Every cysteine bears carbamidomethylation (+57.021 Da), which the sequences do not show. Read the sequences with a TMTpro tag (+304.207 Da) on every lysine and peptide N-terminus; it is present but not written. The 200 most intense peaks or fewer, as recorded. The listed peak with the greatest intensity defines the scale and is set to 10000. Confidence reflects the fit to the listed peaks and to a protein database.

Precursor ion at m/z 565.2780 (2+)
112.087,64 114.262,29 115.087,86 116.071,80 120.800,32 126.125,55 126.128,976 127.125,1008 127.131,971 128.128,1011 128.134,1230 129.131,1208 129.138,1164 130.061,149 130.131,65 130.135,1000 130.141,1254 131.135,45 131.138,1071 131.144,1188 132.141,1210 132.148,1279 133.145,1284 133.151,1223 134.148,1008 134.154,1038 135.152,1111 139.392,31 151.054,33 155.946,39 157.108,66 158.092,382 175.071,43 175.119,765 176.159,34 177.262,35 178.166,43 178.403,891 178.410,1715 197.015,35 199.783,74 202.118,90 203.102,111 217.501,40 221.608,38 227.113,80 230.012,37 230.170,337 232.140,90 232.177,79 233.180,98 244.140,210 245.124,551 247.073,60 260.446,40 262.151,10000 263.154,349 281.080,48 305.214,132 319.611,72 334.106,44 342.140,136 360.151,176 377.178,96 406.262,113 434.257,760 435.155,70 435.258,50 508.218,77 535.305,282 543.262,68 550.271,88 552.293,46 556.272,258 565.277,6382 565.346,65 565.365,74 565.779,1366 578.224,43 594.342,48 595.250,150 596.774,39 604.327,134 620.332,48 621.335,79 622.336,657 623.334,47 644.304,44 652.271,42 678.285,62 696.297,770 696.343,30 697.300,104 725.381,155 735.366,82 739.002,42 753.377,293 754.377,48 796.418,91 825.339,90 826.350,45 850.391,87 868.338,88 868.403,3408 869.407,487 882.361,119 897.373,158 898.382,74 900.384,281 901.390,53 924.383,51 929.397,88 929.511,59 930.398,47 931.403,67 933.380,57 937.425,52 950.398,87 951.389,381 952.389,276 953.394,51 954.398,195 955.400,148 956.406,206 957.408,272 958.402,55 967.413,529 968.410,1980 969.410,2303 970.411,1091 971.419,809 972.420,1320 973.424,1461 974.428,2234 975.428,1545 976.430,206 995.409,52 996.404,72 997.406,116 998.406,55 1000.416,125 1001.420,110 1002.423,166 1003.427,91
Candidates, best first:
1. ETSMDSR (prob. 99%)
Elemental formula: C38[13C]7H77N11[15N]2O18S; Monoisotopic mass: 1128.5406 Da; Mass error: +0.8 ppm; Share of listed intensity explained: 69%; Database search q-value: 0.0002; Protein match: PC4 and SFRS1-interacting protein (PSIP1, O75475); Protein's organism: Homo sapiens; Neutral mass: 1128.541 Da; Residues whose order the peaks leave open: none
Explained peaks: 262.15 = y2+; 565.28 = prec++; 868.40 = b5+; 565.78 = prec++ isotope; 133.15 = reporter ion; 132.15 = reporter ion; 130.14 = reporter ion; 128.13 = reporter ion; 133.15 = reporter ion; 132.14 = reporter ion; 129.13 = reporter ion; 131.14 = reporter ion; 129.14 = reporter ion; 135.15 = reporter ion; 131.14 = reporter ion; 134.15 = reporter ion; 128.13 = reporter ion; 127.13 = reporter ion; 134.15 = reporter ion; 130.14 = reporter ion; 126.13 = reporter ion; 127.13 = reporter ion; 696.30 = y6+; 175.12 = y1+; 434.26 = b1+; 622.34 = b3+; 245.12 = y2-NH3+; 869.41 = b5+ isotope; 158.09 = y1-NH3+; 263.15 = y2+ isotope; 753.38 = b4+; 535.31 = b2+; 556.27 = prec-H2O++; 244.14 = y2-H2O+; 360.15 = y3-NH3+; 725.38 = a4+; 595.25 = y5+; 604.33 = b3-H2O+; 305.21 = whole tag; 406.26 = a1+; 697.30 = y6+ isotope; 377.18 = y3+; 850.39 = b5-H2O+; 735.37 = b4-H2O+; 508.22 = y4+; 435.16 = int. TSMD; 157.11 = y1-H2O+; 130.13 = reporter ion; 112.09 = imm. R-NH3; 678.29 = y6-H2O+; 247.07 = int. MD; 126.13 = reporter ion; 937.43 = b6-H2O+; 435.26 = b1+ isotope; 754.38 = b4+ isotope; 594.34 = a3+; 623.33 = b3+ isotope; 131.14 = reporter ion; 334.11 = int. SMD; 578.22 = y5-NH3+

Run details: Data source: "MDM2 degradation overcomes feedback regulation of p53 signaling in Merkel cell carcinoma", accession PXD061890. Biological source: Homo sapiens. Digestion: trypsin. For these measurements the instrument was Orbitrap Fusion Lumos and fragmentation was done by HCD.